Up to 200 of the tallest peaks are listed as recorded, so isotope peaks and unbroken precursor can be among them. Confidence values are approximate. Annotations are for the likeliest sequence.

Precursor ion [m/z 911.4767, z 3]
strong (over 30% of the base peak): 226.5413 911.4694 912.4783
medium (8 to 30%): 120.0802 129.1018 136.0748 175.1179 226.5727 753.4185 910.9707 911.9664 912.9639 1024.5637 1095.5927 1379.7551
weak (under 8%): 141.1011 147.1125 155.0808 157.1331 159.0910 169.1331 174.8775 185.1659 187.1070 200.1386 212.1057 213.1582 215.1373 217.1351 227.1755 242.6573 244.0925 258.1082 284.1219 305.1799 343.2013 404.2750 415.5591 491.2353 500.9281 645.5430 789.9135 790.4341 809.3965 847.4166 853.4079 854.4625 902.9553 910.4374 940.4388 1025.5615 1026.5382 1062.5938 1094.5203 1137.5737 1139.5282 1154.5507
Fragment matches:
147.11 y1
305.18 y3
753.42 y7
854.46 y8
1024.56 y10
1095.59 y11
789.91 y16^2+
940.44 b9
1154.55 b11
129.10 y1-H2O
187.11 y2-NH3
217.14 a2
911.47 parent^3+
1025.56 y10 iso1
Proposed peptides:
- MIGPNC[Carbamidomethyl]PGIITPGESLAGITPHTITGK (confidence 90%)
Chemical formula: C119H198N32O37S2; Calculated mass: 2731.4037 Da; Mass error: +1.7 ppm; Cleavages seen: 8 of 26; Precursor neutral mass: 2731.408 Da; Residues the ladder does not order: M1-I9, I10-T11, P12-L16, G18-I19, P21-I24, T25-G26

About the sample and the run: The proteins were cleaved with trypsin. The instrument in this experiment was Orbitrap Exploris 480.